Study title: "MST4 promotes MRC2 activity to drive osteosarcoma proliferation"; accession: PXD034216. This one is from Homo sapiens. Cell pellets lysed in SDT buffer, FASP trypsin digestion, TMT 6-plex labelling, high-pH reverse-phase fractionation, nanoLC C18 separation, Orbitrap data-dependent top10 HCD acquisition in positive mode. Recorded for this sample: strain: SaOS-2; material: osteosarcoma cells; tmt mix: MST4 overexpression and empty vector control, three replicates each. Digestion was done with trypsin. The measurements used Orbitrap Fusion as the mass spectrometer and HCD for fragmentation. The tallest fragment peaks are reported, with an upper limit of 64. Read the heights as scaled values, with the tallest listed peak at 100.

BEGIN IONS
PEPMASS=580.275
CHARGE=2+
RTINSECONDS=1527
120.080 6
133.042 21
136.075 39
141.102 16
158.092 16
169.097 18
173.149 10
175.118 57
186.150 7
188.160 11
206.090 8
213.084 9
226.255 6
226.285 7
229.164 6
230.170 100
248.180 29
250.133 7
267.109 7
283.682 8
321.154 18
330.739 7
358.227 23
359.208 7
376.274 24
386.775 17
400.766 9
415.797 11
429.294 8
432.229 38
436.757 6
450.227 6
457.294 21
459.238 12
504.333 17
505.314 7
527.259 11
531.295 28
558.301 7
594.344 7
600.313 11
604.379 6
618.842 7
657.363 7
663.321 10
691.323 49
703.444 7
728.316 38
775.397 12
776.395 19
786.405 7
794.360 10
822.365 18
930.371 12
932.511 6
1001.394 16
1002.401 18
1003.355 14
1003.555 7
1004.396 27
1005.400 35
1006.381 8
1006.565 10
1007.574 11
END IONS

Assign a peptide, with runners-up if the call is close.
[TMT6plex]-SDVC[Carbamidomethyl]MYR (0.99)

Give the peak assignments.
230.170 tag ion
175.118 y_1
691.323 b_4
136.075 immonium Y
432.229 b_2
728.316 y_5
531.295 b_3
133.042 immonium C(cam)
321.154 y_2-NH3
822.365 b_5
158.092 y_1-NH3

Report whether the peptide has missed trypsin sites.
No, none.

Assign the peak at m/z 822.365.
You are looking at b_5 at m/z 822.365, which corresponds to the first 5 residues (SDVCM), charge 1+.

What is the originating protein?
Nesprin-2 (SYNE2, Q8WXH0), residues 565 to 571.

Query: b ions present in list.
b2, b3, b4 and b5.